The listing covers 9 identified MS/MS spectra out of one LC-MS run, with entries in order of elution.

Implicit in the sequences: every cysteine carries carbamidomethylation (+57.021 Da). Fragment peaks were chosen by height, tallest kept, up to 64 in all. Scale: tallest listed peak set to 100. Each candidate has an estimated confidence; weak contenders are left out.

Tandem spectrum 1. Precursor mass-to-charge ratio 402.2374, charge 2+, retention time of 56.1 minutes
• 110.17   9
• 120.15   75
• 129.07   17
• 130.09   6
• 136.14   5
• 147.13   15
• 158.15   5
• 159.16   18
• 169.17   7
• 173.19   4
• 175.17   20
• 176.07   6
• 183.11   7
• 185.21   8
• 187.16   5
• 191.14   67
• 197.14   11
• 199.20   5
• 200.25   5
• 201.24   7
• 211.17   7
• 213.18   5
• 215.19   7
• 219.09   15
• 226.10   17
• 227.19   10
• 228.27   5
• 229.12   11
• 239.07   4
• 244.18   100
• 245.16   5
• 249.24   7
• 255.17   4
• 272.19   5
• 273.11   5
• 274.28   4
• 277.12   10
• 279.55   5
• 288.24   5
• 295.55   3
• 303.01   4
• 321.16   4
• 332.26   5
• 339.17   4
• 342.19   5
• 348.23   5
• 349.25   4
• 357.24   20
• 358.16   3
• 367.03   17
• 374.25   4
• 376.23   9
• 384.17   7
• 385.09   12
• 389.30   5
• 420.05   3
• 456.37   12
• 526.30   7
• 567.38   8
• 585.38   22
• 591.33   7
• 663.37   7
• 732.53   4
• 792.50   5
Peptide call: AFEVLPK, probability 99%
Assigned peaks:
147.13: y1
244.18: y2
357.24: y3
456.37: y4
585.38: y5
732.53: y6
367.03: y6^2
219.09: b2
348.23: b3
129.07: y1-H2O
226.10: y2-H2O
567.38: y5-H2O
191.14: a2
120.15: immonium F
358.16: y3 13C

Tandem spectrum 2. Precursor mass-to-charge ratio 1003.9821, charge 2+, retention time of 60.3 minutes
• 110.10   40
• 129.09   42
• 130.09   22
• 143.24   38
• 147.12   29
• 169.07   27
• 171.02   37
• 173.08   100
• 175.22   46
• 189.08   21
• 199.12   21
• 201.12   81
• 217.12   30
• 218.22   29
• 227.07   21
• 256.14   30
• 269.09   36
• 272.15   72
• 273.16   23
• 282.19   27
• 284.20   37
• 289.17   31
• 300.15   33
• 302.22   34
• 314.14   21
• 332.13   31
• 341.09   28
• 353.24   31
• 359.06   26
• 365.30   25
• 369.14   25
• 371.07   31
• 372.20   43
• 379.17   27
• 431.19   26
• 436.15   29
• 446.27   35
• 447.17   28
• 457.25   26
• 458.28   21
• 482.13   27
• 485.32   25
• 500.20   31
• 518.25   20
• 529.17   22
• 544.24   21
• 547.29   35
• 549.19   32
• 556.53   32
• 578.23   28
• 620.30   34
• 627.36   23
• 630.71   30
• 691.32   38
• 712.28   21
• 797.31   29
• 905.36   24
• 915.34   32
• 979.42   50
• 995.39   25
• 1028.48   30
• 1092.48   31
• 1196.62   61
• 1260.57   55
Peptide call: SITSEGGDPALCQAALM[+15.9949]AAK, probability 99%
Assigned peaks:
147.12: y1
289.17: y3
436.15: y4
549.19: y5
620.30: y6
691.32: y7
979.42: y9
1092.48: y10
1260.57: y12
630.71: y12^2
201.12: b2
302.22: b3
518.25: b5
915.34: b10
1028.48: b11
129.09: y1-H2O
284.20: b3-H2O
371.07: b4-H2O
500.20: b5-H2O
173.08: a2

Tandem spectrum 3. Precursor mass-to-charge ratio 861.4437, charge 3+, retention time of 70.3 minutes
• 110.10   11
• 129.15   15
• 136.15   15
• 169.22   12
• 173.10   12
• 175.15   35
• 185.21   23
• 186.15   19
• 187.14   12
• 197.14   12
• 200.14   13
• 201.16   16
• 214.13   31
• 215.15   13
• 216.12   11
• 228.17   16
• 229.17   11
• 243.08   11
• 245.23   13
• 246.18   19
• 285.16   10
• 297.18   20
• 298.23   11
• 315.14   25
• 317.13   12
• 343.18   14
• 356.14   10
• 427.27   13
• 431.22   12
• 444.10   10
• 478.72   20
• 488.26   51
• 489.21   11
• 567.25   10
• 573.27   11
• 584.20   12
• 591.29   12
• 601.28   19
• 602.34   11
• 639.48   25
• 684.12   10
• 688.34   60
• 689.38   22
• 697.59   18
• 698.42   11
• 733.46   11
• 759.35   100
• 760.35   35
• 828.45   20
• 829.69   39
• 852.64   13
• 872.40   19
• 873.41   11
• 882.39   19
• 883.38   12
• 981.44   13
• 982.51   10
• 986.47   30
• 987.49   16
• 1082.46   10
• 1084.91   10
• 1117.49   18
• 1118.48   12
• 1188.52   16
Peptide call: VNTVEERPGGAANVAMNIASLGANAR, probability 99%
Assigned peaks:
175.15: y1
246.18: y2
431.22: y4
488.26: y5
601.28: y6
688.34: y7
759.35: y8
872.40: y9
986.47: y10
1117.49: y11
1188.52: y12
829.69: y18^2
1084.91: y22^2
214.13: b2
315.14: b3
591.29: b12^2
733.46: b15^2
228.17: y2-H2O
343.18: y3-NH3
297.18: b3-H2O
639.48: b13-H2O^2
828.45: b7 or y25^3
489.21: y5 13C
689.38: y7 13C
760.35: y8 13C
873.41: y9 13C
987.49: y10 13C
1118.48: y11 13C

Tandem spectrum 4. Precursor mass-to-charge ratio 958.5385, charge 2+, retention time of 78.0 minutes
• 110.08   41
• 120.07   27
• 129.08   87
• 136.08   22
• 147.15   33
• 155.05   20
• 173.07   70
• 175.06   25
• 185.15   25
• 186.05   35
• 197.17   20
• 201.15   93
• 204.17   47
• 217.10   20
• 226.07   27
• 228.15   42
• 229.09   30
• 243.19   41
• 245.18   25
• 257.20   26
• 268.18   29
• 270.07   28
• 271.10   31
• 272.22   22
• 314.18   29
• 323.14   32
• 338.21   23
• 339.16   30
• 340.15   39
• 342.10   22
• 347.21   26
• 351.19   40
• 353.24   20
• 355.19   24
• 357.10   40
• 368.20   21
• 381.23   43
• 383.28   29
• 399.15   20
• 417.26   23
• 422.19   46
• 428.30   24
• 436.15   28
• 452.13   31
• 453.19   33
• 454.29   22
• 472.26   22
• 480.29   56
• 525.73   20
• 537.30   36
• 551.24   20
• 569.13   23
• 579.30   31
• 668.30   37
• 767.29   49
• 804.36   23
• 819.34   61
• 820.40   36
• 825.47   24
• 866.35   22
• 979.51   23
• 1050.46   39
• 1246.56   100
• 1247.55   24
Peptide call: TVINNKPVALVVMDAFGK, probability 99%
Assigned peaks:
147.15: y1
204.17: y2
351.19: y3
422.19: y4
537.30: y5
668.30: y6
979.51: y9
1050.46: y10
1246.56: y12
201.15: b2
314.18: b3
428.30: b4
129.08: y1-H2O
186.05: y2-H2O
173.07: a2
525.73: y10^2 or b10^2
767.29: y7 or b7
866.35: y8 or b8
120.07: immonium F
1247.55: y12 13C

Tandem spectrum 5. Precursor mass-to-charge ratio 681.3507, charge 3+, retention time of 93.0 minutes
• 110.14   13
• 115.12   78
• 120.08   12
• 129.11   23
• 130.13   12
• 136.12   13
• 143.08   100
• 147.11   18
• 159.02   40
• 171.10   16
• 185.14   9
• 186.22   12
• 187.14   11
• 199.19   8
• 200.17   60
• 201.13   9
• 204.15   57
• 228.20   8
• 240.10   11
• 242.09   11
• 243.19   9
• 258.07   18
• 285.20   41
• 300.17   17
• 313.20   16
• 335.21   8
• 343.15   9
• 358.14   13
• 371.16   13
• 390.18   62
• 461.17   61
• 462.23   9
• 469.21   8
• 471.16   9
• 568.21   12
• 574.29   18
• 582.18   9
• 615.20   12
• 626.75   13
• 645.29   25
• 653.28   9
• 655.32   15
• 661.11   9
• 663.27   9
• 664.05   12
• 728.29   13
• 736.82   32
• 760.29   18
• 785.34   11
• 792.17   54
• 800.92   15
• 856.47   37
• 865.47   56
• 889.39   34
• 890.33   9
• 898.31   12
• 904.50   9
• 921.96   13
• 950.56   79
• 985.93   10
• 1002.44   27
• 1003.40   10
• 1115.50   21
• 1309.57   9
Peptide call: AAGLEQYGHLIEDAIAWGK, probability 99%
Assigned peaks:
147.11: y1
204.15: y2
390.18: y3
461.17: y4
574.29: y5
645.29: y6
760.29: y7
889.39: y8
1002.44: y9
1115.50: y10
626.75: y11^2
1309.57: y12
655.32: y12^2
736.82: y13^2
800.92: y14^2
865.47: y15^2
921.96: y16^2
615.20: y16^3
950.56: y17^2
985.93: y18^2
143.08: b2
200.17: b3
313.20: b4
129.11: y1-H2O
856.47: y15-H2O^2
568.21: b11-H2O^2
115.12: a2
285.20: a4
110.14: immonium H
136.12: immonium Y
159.02: immonium W
462.23: y4 13C
890.33: y8 13C
1003.40: y9 13C

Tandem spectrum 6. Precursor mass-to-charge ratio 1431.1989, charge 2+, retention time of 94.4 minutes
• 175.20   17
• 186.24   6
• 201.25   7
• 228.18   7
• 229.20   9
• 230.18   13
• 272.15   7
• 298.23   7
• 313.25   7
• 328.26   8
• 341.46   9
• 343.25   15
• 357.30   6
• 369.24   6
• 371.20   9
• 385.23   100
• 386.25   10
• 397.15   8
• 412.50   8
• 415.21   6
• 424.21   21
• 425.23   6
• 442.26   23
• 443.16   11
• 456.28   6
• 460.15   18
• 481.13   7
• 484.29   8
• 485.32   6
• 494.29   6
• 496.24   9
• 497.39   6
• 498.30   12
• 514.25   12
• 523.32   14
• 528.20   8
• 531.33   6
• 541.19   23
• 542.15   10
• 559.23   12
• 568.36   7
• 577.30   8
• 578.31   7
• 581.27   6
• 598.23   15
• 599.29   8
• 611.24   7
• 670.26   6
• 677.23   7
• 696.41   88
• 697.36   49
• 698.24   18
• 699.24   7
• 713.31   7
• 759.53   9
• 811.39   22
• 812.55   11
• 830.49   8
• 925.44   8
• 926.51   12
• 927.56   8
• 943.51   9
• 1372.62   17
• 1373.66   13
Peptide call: EDNTVGVDIVQDGFPYSVDDPTIPLR, probability 90%
Assigned peaks:
175.20: y1
385.23: y3
498.30: y4
696.41: y6
811.39: y7
926.51: y8
1372.62: y12
460.15: b4
559.23: b5
830.49: b8
943.51: b9
581.27: y5-H2O
442.26: b4-H2O
541.19: b5-H2O
598.23: b6-H2O
925.44: b9-H2O
531.33: a5
386.25: y3 13C
697.36: y6 13C
812.55: y7 13C
927.56: y8 13C
1373.66: y12 13C

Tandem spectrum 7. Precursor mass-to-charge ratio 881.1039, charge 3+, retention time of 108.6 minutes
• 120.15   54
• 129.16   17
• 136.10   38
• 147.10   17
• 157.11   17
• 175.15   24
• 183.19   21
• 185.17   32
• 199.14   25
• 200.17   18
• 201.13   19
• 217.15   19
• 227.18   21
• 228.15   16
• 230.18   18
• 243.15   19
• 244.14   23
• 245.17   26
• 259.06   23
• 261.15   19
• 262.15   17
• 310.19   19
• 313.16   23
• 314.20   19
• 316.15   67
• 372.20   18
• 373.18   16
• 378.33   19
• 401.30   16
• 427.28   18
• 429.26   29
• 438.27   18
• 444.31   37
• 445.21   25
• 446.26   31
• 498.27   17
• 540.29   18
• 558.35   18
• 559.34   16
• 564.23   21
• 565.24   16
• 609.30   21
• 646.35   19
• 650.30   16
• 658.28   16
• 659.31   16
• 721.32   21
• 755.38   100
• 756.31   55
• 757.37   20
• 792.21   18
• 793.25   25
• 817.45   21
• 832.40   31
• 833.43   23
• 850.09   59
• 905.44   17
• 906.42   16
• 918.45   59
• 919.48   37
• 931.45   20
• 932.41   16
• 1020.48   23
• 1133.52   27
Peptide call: SDLIEPFFGDTQIFIYPGYQYK, probability 90%
Assigned peaks:
147.10: y1
310.19: y2
438.27: y3
658.28: y5
755.38: y6
378.33: y6^2
918.45: y7
646.35: y10^2
316.15: b3
429.26: b4
558.35: b5
129.16: y1-H2O
185.17: b2-H2O
540.29: b5-H2O
931.45: b8-H2O
175.15: a2
120.15: immonium F
136.10: immonium Y
756.31: y6 13C
919.48: y7 13C

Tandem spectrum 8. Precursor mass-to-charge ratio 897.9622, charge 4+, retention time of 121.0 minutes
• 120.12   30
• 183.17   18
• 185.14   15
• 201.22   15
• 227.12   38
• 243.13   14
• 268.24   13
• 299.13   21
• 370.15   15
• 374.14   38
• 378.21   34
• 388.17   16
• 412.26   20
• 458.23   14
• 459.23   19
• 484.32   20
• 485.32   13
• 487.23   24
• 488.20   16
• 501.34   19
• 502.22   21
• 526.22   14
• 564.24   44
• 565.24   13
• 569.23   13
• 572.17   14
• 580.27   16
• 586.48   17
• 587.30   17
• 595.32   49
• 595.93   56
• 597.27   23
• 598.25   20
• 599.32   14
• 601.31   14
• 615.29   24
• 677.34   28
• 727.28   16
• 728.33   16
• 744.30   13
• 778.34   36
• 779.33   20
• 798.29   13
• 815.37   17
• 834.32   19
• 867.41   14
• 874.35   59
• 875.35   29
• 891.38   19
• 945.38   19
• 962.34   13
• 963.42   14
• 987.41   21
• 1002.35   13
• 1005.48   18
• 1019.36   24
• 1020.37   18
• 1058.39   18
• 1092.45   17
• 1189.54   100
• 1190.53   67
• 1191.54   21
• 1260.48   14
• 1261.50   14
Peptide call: ASQNTIEAFGPLLPEFLGGSADLAPSNLTLWSGSK, probability 90%
Assigned peaks:
378.21: y4
564.24: y5
677.34: y6
778.34: y7
891.38: y8
1005.48: y9
1092.45: y10
1189.54: y11
595.32: y11^2
502.22: b5
615.29: b6
744.30: b7
815.37: b8
962.34: b9
1019.36: b10
597.27: b6-H2O
727.28: b7-NH3
798.29: b8-NH3
945.38: b9-NH3
120.12: immonium F
565.24: y5 13C
779.33: y7 13C
1020.37: b10 13C
1190.53: y11 13C

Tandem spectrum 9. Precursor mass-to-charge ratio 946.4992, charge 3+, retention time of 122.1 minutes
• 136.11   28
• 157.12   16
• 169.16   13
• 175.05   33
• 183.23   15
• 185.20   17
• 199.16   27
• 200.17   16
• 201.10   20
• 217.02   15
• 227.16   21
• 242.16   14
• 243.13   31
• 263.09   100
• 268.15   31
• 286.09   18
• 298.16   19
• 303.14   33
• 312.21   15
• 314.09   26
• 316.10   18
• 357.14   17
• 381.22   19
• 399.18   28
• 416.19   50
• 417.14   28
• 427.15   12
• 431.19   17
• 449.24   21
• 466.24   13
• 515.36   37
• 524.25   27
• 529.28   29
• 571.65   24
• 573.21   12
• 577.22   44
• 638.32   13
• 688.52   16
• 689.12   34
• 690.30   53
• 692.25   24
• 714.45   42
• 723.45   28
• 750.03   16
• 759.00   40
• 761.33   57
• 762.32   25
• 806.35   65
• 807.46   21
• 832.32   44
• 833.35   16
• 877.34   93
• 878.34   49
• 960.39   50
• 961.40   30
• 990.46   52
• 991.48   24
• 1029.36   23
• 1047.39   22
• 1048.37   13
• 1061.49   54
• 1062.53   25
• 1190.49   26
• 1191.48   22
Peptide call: [-17.0265]-QSLHQLAAQSLDTSALEALANYIIQR, probability 99%
Assigned peaks:
175.05: y1
303.14: y2
416.19: y3
529.28: y4
692.25: y5
806.35: y6
877.34: y7
990.46: y8
1061.49: y9
1190.49: y10
312.21: b3
449.24: b4
577.22: b5
690.30: b6
761.33: b7
381.22: b7^2
832.32: b8
960.39: b9
1047.39: b10
524.25: b10^2
638.32: b12^2
689.12: b13^2
286.09: y2-NH3
399.18: y3-NH3
431.19: b4-H2O
1029.36: b10-H2O
723.45: b14-H2O^2
759.00: b15-H2O^2
136.11: immonium Y
762.32: b7 13C
807.46: y6 13C
833.35: b8 13C
878.34: y7 13C
961.40: b9 13C
991.48: y8 13C
1048.37: b10 13C
1062.53: y9 13C
1191.48: y10 13C

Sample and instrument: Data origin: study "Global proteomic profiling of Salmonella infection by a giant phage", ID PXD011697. Sample: Salmonella phage SPN3US. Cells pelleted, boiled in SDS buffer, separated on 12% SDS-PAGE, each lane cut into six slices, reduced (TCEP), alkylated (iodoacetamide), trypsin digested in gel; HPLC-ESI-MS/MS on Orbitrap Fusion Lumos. The sample: material: cells; medium: M9CA medium with glucose. The digesting enzyme was trypsin. Analysis was carried out on Orbitrap Fusion Lumos. Fragment tolerance: 0.5 m/z.